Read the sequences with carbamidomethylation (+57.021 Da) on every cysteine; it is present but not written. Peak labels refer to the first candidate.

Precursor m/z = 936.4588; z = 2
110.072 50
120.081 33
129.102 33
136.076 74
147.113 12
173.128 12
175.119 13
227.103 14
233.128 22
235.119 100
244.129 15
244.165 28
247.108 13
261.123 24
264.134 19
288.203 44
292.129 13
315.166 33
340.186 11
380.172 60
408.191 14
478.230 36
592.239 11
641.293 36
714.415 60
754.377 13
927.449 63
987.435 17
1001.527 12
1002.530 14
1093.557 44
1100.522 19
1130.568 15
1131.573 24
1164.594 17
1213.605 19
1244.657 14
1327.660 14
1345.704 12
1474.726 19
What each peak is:
mz,ion
235.119,b2
136.076,Y immonium
927.449,precursor-H2O²⁺
380.172,b3-H2O
110.072,H immonium
1093.557,y9
478.230,y4
641.293,y5
129.102,y1-H2O
120.081,F immonium
315.166,y3
261.123,internal PY
233.128,internal PY-CO
1474.726,y12
1213.605,b10-H2O
1100.522,b9-H2O
987.435,b8-H2O
1164.594,y10
244.129,y2
227.103,y2-NH3
1327.660,y11
408.191,internal PYF
754.377,y6
147.113,y1
340.186,internal PEL
First choice: HPYFYAPELLYYAN[Ammonia-loss]K
Confidence: favoured, 75%

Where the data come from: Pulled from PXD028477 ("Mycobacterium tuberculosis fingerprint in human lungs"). Species listed for the study: Homo sapiens and Mycobacterium tuberculosis H37Rv. Conditions of this sample: material: exhaled breath condensate; extract: total protein, trypsin digest. Proteolysis was carried out with trypsin. The instrument used was Q Exactive HF-X.